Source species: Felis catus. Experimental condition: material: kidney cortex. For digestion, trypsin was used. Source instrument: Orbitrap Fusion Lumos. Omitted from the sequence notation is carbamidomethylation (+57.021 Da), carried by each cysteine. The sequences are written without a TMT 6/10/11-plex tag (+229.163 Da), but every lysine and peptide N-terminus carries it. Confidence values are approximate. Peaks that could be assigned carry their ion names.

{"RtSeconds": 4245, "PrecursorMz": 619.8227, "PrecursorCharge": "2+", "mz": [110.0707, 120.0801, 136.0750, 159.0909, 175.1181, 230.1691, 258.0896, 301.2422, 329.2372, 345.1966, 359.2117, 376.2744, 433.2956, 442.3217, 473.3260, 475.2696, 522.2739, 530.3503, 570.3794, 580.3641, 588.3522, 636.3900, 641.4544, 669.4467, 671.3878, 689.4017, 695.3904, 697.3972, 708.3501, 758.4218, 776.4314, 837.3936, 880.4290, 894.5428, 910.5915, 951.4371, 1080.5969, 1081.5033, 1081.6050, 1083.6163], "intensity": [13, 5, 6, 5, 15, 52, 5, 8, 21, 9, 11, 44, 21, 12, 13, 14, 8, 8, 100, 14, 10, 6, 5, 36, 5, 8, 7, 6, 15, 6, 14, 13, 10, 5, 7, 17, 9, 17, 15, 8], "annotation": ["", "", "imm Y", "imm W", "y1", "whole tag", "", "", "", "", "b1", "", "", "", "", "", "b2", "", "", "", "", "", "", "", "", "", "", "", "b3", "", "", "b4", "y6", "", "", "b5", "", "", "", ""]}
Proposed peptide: EYWENLR, 0.99
Molecular formula: C54[13C]4H84N13[15N]O16
Theoretical neutral mass: 1237.6294 Da
Precursor mass error: +1.1 ppm
Species: Felis catus
Residues the ladder does not order: none